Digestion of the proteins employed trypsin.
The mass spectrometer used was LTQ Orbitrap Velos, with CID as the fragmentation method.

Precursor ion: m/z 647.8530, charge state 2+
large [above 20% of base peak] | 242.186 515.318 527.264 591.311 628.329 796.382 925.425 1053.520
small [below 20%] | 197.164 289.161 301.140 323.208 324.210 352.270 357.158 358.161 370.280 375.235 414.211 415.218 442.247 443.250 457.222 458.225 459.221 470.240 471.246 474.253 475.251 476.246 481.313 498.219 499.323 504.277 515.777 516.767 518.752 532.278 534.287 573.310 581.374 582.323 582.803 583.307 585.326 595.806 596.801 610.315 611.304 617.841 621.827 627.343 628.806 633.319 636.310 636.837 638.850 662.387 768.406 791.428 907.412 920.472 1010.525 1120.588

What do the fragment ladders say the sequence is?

The neutral mass is 1293.691 Da for the 2+ precursor at m/z 647.8530.

y fragments, read from the C-terminus, starting with one water and one proton (19.018):
y ion 375.235: +356.217 = residues left unassigned
y ion 504.277: +129.042 = E
y ion 633.319: +129.042 = E
y ion 796.382: +163.063 = Y
y ion 925.425: +129.043 = perhaps E
y ion 1053.520: +128.095 = K
Final y -> MH+: 241.18 = perhaps K + L/I (order unknown)

b ladder from the N-terminus, baseline proton = 1.007:
b2 242.186: +241.179 = perhaps K + L/I (order unknown)
b3 370.280: +128.094 = K
b4 499.323: +129.043 = perhaps E
b5 662.387: +163.064 = Y
b6 791.428: +129.041 = E
b7 920.472: +129.044 = E
b9 1120.588: +200.116 = perhaps L/I + S, or T + V (order unknown)
From the last b ion up to MH+ less water: 156.10 = R

Together the steps give [241.179]K[129.043]YEE[200.116]R, with each open stretch written as its mass.

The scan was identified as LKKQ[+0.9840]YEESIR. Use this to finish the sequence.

241.179 = LK (calculated 241.179)
129.043 = Q[+0.9840] (calculated 129.043)
200.116 = SI (calculated 200.116)
Its calculated mass is 1293.693 Da, and the precursor gives 1293.691.

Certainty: 0.99
Annotated peaks: b2 = 242.186 | b3-H2O = 352.270 | b3 = 370.280 | y3 = 375.235 | b4-H2O = 481.313 | b4 = 499.323 | y4 = 504.277 | y8-NH3(2+) = 518.752 | y8(2+) = 527.264 | y9-NH3(2+) = 582.803 | y9-NH3(2+) isotope = 583.307 | y9(2+) = 591.311 | y5 = 633.319 | prec-H2O(2+) = 638.850 | b5 = 662.387 | b6 = 791.428 | y6 = 796.382 | y7-H2O = 907.412 | b7 = 920.472 | y7 = 925.425 | y8 = 1053.520 | b9 = 1120.588